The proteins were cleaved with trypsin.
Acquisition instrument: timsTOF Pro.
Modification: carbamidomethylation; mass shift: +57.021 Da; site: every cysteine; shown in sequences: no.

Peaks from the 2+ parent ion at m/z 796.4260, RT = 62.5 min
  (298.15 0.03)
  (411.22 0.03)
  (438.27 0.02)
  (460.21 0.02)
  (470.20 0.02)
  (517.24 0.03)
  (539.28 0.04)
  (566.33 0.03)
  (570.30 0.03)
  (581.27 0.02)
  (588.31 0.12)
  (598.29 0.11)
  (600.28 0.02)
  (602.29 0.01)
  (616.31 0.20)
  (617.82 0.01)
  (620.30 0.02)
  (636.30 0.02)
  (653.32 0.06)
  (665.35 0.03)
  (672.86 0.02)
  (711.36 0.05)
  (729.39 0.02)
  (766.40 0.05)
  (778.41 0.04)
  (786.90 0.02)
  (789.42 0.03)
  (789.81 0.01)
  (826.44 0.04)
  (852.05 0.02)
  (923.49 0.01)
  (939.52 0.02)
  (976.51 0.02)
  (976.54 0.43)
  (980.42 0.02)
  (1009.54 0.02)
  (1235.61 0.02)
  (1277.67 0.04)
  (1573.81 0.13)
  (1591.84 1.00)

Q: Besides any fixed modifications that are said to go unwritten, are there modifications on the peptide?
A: No.

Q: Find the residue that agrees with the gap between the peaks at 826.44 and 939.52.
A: The gap comes to 113.08. The residue that fits is leucine or isoleucine (L/I), residue mass 113.08.

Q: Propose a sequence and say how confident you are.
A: KWDSVPILNQYTK
Est. probability: 99%
Close rivals: none in contention

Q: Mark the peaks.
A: y3 +YTK 411.22, y4 +Q 539.28, y5 +N 653.32, y6 +L 766.40, y8 +PI 976.54, y11 +DSV 1277.67, b4 517.24, b5 +V 616.31, b7 +PI 826.44, b8 +L 939.52, y5-NH3 636.30, b2-NH3 298.15, b5-H2O 598.29, a5 588.31, prec 1591.84, internal-PILN 438.27, internal-PILNQ 566.33, internal-PILNQY 729.39